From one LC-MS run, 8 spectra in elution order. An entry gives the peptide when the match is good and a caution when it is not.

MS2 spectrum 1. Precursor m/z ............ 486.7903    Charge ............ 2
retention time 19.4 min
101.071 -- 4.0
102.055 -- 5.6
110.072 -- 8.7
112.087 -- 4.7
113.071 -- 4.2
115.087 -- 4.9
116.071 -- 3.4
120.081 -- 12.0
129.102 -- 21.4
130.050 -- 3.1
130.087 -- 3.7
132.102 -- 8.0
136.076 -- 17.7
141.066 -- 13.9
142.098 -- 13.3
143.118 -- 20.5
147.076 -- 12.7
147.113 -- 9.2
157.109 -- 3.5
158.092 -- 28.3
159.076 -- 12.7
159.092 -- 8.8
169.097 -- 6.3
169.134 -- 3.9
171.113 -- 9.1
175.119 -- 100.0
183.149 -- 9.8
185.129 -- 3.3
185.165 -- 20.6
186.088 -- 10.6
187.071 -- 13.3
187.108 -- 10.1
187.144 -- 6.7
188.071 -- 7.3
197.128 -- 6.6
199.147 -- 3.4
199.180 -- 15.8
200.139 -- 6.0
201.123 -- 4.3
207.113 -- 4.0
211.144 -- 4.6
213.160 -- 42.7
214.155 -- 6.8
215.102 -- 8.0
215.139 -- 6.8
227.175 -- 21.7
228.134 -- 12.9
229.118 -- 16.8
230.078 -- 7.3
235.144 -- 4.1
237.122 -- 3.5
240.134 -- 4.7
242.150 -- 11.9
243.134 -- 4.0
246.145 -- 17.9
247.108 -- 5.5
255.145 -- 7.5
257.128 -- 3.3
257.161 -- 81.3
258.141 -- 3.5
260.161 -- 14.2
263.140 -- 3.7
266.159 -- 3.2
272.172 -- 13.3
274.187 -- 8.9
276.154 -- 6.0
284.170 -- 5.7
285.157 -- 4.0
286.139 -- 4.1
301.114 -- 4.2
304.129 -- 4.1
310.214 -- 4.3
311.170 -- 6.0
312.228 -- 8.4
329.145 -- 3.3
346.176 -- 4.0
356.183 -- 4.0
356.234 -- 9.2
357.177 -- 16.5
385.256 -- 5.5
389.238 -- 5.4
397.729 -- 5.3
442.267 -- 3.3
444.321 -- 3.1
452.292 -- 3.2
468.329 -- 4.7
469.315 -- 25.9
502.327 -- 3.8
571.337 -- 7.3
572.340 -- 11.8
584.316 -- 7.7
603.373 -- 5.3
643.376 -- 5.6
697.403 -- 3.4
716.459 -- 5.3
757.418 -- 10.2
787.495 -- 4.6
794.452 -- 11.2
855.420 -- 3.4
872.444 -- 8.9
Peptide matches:
- NAALTLIEK (good, 90%)
Chemical formula: C43H77N11O14
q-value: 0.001
Annotation: a2 = 158.092; y1-H2O = 129.102; b2 = 186.088; y1 = 147.113; y2 = 276.154; imm(E) = 102.055; y3 = 389.238; y5 = 603.373; y6 = 716.459; y7 = 787.495; y4 = 502.327; y1-NH3 = 130.087; y2-H2O = 258.141; b3 = 257.128

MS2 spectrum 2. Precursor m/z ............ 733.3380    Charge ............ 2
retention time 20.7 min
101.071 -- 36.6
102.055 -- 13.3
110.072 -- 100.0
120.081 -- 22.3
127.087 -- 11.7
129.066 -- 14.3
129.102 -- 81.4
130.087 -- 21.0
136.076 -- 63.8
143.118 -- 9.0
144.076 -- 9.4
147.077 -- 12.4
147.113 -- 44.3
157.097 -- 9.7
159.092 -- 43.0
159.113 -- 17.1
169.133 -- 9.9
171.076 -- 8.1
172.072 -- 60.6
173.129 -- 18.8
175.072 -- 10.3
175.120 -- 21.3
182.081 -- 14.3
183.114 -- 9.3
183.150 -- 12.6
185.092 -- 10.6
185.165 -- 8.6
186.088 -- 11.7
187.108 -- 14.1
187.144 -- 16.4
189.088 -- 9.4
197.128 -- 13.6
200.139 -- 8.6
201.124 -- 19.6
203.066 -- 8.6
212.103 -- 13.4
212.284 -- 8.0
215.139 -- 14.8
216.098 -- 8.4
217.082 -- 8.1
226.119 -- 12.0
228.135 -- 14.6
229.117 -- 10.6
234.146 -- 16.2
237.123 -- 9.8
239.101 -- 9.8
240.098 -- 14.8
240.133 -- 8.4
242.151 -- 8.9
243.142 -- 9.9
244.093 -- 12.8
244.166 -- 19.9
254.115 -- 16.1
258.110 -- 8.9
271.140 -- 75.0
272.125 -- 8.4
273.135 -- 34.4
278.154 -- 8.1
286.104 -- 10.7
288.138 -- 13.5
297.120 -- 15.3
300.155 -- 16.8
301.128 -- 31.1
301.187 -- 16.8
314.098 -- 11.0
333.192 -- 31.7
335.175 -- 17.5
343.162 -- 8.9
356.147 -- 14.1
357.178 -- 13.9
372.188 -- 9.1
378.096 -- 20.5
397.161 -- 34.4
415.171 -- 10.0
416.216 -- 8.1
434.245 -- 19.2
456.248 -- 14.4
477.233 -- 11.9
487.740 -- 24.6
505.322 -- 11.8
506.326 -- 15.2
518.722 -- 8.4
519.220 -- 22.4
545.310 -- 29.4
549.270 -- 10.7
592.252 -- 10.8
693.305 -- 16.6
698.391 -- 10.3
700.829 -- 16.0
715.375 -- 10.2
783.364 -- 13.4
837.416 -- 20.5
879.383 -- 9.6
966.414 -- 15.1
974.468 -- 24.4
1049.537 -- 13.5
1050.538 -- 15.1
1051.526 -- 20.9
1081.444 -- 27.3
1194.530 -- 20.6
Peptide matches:
- HYNPEEYSIWK (speculative, 15%)
- HYNPEEYSLWK (speculative, 15%)
Leucine and isoleucine cannot be told apart here.
Annotation (best match): imm(H) = 110.072; y1-H2O = 129.102; imm(Y) = 136.076; y1 = 147.113; imm(W) = 159.092; a2 = 273.135; b3-H2O = 397.161; y2 = 333.192; b2 = 301.128; y1-NH3 = 130.087; y8 = 1051.526; int(PEE) = 356.147; imm(E) = 102.055; b3 = 415.171

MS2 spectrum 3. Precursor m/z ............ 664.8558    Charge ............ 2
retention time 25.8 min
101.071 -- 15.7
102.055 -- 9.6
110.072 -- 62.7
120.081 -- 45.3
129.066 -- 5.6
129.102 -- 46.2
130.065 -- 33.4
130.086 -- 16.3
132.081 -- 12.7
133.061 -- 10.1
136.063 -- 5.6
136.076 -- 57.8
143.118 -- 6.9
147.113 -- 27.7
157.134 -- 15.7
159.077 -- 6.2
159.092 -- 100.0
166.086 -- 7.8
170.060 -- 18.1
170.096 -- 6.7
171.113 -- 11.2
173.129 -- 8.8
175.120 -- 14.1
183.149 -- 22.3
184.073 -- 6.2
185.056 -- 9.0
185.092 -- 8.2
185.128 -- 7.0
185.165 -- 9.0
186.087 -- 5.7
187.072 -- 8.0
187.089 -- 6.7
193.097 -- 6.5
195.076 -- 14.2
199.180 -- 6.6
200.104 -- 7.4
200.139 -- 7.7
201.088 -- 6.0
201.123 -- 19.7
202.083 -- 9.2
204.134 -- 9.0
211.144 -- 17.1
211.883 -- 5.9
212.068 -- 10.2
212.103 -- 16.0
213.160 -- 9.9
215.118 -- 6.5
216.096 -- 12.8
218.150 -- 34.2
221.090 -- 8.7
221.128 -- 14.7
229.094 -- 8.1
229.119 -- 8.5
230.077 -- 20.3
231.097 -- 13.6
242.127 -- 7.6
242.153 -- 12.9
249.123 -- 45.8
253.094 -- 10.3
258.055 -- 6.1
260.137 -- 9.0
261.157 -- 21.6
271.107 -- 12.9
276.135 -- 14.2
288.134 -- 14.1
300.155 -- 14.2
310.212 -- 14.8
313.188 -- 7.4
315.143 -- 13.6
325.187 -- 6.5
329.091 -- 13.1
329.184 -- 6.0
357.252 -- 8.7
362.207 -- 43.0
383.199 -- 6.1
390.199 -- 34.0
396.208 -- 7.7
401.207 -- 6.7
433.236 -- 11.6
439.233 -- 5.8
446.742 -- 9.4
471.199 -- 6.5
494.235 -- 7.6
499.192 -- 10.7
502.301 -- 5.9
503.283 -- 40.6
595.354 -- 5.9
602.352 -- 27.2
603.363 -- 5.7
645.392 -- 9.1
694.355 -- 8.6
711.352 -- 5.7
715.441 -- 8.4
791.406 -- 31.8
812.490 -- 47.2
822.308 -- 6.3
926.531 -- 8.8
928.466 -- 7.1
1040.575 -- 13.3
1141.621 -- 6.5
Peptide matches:
- WTNNPIVIGDAK isolated at M+1 (firm, 99%)
Chemical formula: C60H94N16O18
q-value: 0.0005
Annotation: imm(W) = 159.092; y8 = 812.490; y1-H2O = 129.102; y5 = 503.283; y2 = 218.150; y4 = 390.199; y1 = 147.113; y6 = 602.352; y2-NH3 = 201.123; y1-NH3 = 130.086; int(PIV) = 310.212; b2 = 288.134; y10 = 1040.575; b4-NH3 = 499.192; a2 = 260.137; y9 = 926.531; y7 = 715.441; y2-H2O = 200.139; int(NPI) = 325.187; y11 = 1141.621; int(NNPI) = 439.233

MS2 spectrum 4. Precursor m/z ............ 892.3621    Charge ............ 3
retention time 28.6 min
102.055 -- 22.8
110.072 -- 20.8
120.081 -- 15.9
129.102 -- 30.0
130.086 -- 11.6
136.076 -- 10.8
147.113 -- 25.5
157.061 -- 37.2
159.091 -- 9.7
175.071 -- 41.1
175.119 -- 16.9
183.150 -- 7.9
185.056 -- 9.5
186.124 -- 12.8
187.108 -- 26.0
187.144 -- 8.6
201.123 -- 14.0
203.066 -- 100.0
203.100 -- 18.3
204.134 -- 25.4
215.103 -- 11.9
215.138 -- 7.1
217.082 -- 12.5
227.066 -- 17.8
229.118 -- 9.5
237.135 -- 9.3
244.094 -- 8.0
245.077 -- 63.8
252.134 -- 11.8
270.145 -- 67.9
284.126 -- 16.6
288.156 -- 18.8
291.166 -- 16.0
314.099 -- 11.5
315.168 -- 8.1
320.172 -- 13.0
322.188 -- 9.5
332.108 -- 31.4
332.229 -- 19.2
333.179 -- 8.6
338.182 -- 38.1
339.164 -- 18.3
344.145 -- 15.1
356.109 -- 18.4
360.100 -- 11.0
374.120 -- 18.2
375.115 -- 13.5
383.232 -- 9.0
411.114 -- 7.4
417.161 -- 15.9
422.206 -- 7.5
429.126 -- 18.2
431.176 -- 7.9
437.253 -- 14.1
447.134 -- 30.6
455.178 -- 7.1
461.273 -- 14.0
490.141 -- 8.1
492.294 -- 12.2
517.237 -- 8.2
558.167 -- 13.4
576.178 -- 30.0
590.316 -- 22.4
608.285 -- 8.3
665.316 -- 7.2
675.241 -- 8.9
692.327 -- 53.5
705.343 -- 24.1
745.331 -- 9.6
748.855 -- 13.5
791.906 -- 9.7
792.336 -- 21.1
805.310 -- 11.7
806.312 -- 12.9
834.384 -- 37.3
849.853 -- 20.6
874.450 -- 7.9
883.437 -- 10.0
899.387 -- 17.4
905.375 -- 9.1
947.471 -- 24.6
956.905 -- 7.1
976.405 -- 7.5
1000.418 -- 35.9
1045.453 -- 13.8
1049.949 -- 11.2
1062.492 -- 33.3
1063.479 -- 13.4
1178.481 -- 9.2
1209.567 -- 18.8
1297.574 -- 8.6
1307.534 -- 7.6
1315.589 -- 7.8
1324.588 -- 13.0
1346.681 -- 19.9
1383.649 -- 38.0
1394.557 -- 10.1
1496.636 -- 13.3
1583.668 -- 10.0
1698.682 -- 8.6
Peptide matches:
- SDEDEVSDVDSGDDFDIEDEEGKK isolated at M+1 (firm, 98%)
Chemical formula: C107H160N26O54
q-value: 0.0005
Annotation: b2 = 203.066; a2 = 175.071; y7 = 834.384; y18++ = 1000.418; y9 = 1062.492; b3 = 332.108; b4 = 447.134; b5 = 576.178; y1-H2O = 129.102; y1 = 147.113; y8 = 947.471; y6 = 705.343; imm(E) = 102.055; y5 = 590.316; y14++ = 792.336; y15++ = 849.853; y3 = 332.229; y10 = 1209.567; int(EDE-H2O) = 356.109; int(EDE) = 374.120; b4-H2O = 429.126; y16++ = 899.387; imm(F) = 120.081; int(SDVD) = 417.161; int(DEV) = 344.145; y4 = 461.273; int(DSGD) = 375.115; b5-H2O = 558.167; y13 = 1496.636; y11 = 1324.588; y1-NH3 = 130.086; b3-H2O = 314.099; y19++ = 1049.949; y14 = 1583.668; b2-H2O = 185.056; b6 = 675.241; y15 = 1698.682; int(EGK) = 315.168; int(DEVS) = 431.176; y17++ = 956.905

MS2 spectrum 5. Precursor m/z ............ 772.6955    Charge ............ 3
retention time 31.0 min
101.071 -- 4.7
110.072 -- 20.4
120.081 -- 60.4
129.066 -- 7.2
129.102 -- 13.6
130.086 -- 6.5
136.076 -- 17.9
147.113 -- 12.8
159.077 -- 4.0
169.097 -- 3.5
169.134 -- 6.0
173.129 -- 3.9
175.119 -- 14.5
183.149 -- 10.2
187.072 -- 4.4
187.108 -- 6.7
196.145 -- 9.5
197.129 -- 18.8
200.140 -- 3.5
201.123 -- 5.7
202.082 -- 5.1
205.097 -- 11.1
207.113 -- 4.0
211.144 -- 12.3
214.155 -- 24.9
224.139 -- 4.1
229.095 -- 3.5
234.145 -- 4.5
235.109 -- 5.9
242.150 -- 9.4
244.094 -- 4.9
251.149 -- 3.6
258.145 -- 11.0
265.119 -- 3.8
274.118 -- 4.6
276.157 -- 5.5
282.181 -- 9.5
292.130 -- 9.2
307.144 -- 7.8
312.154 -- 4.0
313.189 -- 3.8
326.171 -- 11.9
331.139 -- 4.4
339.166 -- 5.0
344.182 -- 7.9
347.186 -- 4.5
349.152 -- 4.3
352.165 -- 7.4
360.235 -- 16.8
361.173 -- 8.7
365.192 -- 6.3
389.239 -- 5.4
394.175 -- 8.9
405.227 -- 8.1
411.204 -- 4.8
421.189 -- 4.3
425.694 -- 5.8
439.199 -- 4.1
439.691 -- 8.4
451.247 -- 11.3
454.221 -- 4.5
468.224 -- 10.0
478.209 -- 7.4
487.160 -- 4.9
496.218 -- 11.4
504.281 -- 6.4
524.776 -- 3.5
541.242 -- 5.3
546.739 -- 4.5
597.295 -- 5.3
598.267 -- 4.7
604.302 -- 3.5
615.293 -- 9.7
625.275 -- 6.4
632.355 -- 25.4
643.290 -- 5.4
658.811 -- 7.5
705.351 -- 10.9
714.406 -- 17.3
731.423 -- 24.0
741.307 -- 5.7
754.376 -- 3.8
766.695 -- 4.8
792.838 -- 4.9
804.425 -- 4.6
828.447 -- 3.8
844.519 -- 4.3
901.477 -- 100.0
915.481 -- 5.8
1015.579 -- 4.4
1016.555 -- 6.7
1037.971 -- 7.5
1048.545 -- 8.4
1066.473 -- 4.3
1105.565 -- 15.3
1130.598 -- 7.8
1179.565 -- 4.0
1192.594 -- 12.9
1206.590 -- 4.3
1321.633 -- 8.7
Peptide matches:
- QISNSNDHVN(+0.98)GSFSNPLDIEK (good, 85%)
Chemical formula: C97H150N28O38
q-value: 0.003
Annotation: imm(F) = 120.081; a2 = 214.155; imm(H) = 110.072; y6 = 714.406; y1-H2O = 129.102; y1 = 147.113; int(PLD) = 326.171; y2-H2O = 258.145; b2 = 242.150; int(GSF) = 292.130; y12 = 1321.633; b8-H2O++ = 439.691; y19++ = 1037.971; y1-NH3 = 130.086; y8 = 915.481; y2 = 276.157; y3 = 389.239; b15-H2O++ = 792.838; p-H2O+++ = 766.695; a1 = 101.071; int(GSF-H2O) = 274.118; b10-H2O++ = 546.739; int(FSN-H2O) = 331.139; y11 = 1206.590; int(FSN) = 349.152; b2-H2O = 224.139; b3-NH3 = 312.154; y7 = 828.447

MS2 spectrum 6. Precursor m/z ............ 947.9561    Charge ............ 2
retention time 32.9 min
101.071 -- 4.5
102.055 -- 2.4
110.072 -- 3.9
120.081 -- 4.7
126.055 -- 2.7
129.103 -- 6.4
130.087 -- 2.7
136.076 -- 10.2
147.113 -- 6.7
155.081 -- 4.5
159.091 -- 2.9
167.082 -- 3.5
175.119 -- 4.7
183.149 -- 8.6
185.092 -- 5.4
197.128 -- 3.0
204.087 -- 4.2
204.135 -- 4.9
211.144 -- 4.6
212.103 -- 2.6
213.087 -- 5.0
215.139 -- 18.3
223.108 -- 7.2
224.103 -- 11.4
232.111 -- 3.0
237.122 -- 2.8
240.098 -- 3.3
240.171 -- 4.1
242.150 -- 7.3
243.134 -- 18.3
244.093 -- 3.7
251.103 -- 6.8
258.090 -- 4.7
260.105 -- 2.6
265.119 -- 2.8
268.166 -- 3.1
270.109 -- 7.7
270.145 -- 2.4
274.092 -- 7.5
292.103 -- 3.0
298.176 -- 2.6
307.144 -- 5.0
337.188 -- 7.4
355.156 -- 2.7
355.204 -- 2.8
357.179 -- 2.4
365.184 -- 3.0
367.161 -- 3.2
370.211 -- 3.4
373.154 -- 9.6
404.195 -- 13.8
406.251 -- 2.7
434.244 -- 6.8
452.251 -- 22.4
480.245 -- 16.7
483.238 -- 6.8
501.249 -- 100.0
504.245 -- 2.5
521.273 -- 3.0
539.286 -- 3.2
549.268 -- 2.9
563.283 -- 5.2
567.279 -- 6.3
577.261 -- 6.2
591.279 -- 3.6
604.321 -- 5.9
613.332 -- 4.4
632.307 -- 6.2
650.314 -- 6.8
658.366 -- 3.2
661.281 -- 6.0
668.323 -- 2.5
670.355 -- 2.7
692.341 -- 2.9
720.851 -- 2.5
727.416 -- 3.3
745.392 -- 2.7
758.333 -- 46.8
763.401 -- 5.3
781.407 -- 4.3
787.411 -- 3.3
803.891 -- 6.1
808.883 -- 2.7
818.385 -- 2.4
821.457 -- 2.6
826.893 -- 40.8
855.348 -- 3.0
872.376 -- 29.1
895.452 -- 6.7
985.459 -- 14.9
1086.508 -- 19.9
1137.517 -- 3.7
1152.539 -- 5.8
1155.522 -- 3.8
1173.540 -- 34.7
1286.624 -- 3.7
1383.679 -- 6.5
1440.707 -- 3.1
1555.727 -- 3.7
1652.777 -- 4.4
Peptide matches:
- LEPS(+27.99)GPISTINPC(+57.02)PPC(+57.02)K (good, 90%)
Chemical formula: C81H131N21O27S2
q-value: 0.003
Annotation: y4 = 501.249; y6 = 758.333; y15++ = 826.893; y10 = 1173.540; y7 = 872.376; y9 = 1086.508; a2 = 215.139; b2 = 243.134; int(PS(+27.99)GPI) = 480.245; y8 = 985.459; y3 = 404.195; int(PI-CO) = 183.149; int(PS(+27.99)G) = 270.109; y4-H2O = 483.238; y1 = 147.113; y12 = 1383.679; y1-H2O = 129.103; int(PS(+27.99)GPIS) = 567.279; y5 = 661.281; int(PS(+27.99)-CO) = 185.092; y2 = 307.144; int(PS(+27.99)) = 213.087; int(PC(+57.02)) = 258.090; int(PI) = 211.144; int(GP) = 155.081; y15 = 1652.777; y10-H2O = 1155.522; y14 = 1555.727; y11 = 1286.624; b6-H2O = 591.279; int(PS(+27.99)GP) = 367.161; int(GPI) = 268.166; y13 = 1440.707; y7-NH3 = 855.348; y12++ = 692.341; y1-NH3 = 130.087; int(NP) = 212.103; int(PIS) = 298.176; y13++ = 720.851; imm(E) = 102.055; y15-NH3++ = 818.385

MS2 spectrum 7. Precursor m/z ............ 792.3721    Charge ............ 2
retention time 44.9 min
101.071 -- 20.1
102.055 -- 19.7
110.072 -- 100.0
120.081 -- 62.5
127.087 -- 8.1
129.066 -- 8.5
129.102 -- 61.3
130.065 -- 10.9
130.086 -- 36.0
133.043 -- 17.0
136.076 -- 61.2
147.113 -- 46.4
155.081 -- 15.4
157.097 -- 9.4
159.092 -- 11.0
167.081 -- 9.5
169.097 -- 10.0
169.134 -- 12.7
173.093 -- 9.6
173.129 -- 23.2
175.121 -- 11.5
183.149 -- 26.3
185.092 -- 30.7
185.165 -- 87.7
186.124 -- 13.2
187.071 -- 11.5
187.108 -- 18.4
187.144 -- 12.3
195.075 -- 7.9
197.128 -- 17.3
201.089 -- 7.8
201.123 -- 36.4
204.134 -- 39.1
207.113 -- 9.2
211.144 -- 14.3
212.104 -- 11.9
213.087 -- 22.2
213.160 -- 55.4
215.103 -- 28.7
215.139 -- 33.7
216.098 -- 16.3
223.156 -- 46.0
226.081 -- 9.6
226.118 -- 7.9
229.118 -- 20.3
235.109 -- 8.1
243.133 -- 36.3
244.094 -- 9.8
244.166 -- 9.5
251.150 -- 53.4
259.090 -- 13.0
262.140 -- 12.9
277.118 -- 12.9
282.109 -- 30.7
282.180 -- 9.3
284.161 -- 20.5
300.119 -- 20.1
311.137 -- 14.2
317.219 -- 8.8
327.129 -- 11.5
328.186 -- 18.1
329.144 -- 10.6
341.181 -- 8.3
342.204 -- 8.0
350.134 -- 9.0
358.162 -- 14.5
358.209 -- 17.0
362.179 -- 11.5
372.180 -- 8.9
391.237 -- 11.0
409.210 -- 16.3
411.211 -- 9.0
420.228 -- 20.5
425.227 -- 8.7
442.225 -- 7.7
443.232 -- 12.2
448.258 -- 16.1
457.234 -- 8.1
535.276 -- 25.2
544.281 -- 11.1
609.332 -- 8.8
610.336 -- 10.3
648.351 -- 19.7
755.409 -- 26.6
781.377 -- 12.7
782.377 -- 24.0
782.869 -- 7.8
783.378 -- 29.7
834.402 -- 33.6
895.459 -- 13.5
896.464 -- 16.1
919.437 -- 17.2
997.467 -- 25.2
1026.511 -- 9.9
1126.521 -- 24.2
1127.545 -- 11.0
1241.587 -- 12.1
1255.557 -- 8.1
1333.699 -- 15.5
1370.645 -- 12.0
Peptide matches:
- VDLEEYGEIDC(+57.02)IK isolated at M+1 (firm, 99%)
Chemical formula: C68H107N15O26S
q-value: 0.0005
Annotation: y1-H2O = 129.102; imm(Y) = 136.076; y1 = 147.113; y1-NH3 = 130.086; y7 = 834.402; b2 = 215.103; y8 = 997.467; y9 = 1126.521; y3 = 420.228; imm(E) = 102.055; a2 = 187.108; b3 = 328.186; imm(C(cam)) = 133.043; b4 = 457.234; y10 = 1255.557; p-H2O++ = 782.869

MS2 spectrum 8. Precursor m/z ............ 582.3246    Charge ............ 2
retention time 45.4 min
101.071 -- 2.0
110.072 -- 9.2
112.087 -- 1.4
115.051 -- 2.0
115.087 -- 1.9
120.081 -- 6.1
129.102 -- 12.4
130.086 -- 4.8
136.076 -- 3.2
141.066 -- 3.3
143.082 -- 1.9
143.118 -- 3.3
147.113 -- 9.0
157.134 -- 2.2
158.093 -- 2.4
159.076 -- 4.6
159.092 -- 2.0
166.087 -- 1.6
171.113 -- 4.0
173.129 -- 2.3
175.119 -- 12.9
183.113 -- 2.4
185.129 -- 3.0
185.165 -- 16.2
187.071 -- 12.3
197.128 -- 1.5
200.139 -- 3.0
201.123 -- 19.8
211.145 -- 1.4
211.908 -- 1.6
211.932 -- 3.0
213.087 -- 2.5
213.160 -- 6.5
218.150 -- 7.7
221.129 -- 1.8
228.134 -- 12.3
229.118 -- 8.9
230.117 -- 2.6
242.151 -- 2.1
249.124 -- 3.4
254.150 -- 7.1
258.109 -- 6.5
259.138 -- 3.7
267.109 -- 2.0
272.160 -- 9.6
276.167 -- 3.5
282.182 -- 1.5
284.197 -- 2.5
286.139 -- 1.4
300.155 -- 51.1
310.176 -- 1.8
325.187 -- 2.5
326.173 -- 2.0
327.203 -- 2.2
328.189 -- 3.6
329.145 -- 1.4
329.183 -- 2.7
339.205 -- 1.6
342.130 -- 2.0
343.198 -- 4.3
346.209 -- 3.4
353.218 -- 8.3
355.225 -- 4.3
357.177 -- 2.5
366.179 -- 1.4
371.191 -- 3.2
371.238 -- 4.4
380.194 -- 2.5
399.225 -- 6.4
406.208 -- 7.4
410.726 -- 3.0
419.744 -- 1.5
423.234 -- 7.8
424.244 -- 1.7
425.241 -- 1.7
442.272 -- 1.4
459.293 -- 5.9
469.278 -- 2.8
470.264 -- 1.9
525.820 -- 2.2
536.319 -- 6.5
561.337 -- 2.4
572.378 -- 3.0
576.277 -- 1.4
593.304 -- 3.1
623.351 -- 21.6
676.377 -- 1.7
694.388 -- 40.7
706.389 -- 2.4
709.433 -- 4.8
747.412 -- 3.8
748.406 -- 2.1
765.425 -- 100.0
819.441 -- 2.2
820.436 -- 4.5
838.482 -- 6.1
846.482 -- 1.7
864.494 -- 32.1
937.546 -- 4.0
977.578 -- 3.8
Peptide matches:
- ADLVAASIFTR (firm, 99%)
Chemical formula: C52H86N14O16
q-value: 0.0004
Annotation: y7 = 765.425; b3 = 300.155; y6 = 694.388; y8 = 864.494; y5 = 623.351; int(SI) = 201.123; int(LV-CO) = 185.165; y1 = 175.119; b2 = 187.071; a3 = 272.160; int(DL) = 229.118; y3 = 423.234; y3-NH3 = 406.208; int(LV) = 213.160; y4 = 536.319; b4 = 399.225; imm(F) = 120.081; a2 = 159.076; int(AASI) = 343.198; int(VA) = 171.113; y9 = 977.578; y7-H2O = 747.412; y2-NH3 = 259.138; int(DLV) = 328.189; y2 = 276.167; int(FT) = 249.124; int(VA-CO) = 143.118; int(VAAS) = 329.183; int(LVA) = 284.197; int(SI-H2O) = 183.113; y1-NH3 = 158.093; int(SI-CO) = 173.129; int(VAA) = 242.151; y7-NH3 = 748.406; int(AA) = 143.082; b5 = 470.264; int(AA-CO) = 115.087; int(FT-CO) = 221.129; y6-H2O = 676.377; y8-H2O = 846.482; imm(R-NH3) = 112.087

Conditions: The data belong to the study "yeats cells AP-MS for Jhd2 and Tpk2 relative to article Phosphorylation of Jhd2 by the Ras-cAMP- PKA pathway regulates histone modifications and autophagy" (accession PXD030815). Organism: Saccharomyces cerevisiae. Yeast grown in YPD to OD600 1.0; bead-beater lysis; anti-FLAG or IgG bead pull-down of tagged bait; on-bead reduction, alkylation, trypsin digestion; C18 desalting; nanoLC (PepMap C18, 70 min gradient) on Q Exactive HF, DDA; Proteome Discoverer search with phosphosites. Conditions of this sample: material: affinity-purified protein complexes from cell lysate; medium: YPD rich medium; time: grown to OD600 1.0; extract: anti-FLAG or IgG bead affinity purification, on-bead trypsin digest. Protein cleavage by trypsin. The peptide ions were fragmented by HCD; the mass spectrometer was Q Exactive HF.